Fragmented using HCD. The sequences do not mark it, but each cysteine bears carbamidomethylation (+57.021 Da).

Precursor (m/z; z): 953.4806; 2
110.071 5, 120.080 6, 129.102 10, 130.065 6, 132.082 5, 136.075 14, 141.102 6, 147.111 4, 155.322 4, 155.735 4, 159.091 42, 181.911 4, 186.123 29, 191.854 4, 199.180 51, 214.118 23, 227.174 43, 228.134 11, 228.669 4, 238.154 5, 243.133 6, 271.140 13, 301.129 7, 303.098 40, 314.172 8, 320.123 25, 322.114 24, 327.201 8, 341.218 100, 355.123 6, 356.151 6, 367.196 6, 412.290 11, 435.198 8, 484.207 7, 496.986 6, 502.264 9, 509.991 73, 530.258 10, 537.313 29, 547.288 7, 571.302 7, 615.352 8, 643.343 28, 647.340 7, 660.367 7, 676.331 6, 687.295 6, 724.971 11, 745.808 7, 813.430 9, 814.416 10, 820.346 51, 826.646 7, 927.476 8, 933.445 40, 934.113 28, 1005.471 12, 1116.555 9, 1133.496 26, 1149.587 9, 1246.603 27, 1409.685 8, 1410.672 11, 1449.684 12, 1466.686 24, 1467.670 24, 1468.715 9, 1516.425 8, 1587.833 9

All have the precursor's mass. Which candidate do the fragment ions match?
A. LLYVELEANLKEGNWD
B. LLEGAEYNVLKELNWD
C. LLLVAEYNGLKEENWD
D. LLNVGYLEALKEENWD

D, namely LLNVGYLEALKEENWD. Count the b and y ions that match: 2 for A, 3 for B, 4 for C and 10 for D.

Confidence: firm
Fragment matches:
* 341.218 = b3
* 820.346 = y6
* 199.180 = a2
* 227.174 = b2
* 159.091 = W immonium
* 933.445 = y7
* 186.123 = int(NV-CO)
* 643.343 = b6-NH3
* 1246.603 = y10
* 1133.496 = y9
* 320.123 = y2
* 1466.686 = y12
* 214.118 = int(NV)
* 136.075 = Y immonium
* 271.140 = int(NVG)
* 228.134 = int(LN)
* 314.172 = int(LEA)
* 327.201 = int(LNV)
* 1409.685 = y11
* 660.367 = b6
* 301.129 = int(NW)
* 243.133 = int(LE)